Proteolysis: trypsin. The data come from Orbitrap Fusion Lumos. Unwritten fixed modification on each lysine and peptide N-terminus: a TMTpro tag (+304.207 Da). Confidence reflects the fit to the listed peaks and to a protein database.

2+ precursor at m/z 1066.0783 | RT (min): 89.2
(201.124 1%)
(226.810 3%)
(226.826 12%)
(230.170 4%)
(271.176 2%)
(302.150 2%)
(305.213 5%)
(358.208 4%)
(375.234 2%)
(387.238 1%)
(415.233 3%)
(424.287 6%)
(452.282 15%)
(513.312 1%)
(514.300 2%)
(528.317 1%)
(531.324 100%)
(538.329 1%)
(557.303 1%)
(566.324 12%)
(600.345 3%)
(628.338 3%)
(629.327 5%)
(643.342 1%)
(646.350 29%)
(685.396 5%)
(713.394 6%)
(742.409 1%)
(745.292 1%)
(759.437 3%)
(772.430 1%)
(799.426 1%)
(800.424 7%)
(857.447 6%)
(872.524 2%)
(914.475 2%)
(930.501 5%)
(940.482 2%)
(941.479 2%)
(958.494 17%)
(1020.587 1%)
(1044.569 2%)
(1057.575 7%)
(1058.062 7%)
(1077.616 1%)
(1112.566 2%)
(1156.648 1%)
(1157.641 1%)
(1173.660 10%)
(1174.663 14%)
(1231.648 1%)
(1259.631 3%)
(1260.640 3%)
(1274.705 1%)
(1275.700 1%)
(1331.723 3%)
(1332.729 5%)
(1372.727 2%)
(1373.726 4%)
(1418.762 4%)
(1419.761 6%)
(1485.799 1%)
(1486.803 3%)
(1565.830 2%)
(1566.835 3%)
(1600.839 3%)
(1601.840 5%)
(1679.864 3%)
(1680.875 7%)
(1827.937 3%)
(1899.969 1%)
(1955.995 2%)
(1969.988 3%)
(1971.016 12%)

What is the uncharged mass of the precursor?
2130.142 Da, which is the difference m/z − 1.00728 multiplied by 2.

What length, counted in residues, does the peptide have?
17 residues in total.

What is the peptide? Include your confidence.
FNFSGTPGFLIN(+0.98)GVSLR - 99%

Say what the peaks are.
375.234 [y3], 531.324 [y5], 646.350 [y6], 759.437 [y7], 872.524 [y8], 1173.660 [y11], 1274.705 [y12], 1331.723 [y13], 1418.762 [y14], 1565.830 [y15], 1679.864 [y16], 452.282 [b1], 566.324 [b2], 713.394 [b3], 800.424 [b4], 857.447 [b5], 958.494 [b6], 1112.566 [b8], 1259.631 [b9], 1372.727 [b10], 1485.799 [b11], 1600.839 [b12], 271.176 [y2-NH3], 358.208 [y3-NH3], 513.312 [y5-H2O], 514.300 [y5-NH3], 628.338 [y6-H2O], 629.327 [y6-NH3], 742.409 [y7-NH3], 940.482 [b6-H2O], 424.287 [a1], 538.329 [a2], 685.396 [a3], 772.430 [a4], 930.501 [a6], 1231.648 [a9], 201.124 [internal SL], 302.150 [internal PGF], 415.233 [internal PGFL], 528.317 [internal PGFLI], 643.342 [internal PGFLIN(+0.98)], 305.213 [intact tag], 1174.663 [y11+i], 1260.640 [b9+i], 1275.700 [y12+i], 1332.729 [y13+i], 1419.761 [y14+i], 1566.835 [y15+i]

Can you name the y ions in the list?
y3, y5, y6, y7, y8, y11, y12, y13, y14, y15 and y16.

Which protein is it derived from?
Disulfide interchange protein (Bd0789, Q6MPQ8), residues 224 to 240.

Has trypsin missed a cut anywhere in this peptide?
Zero.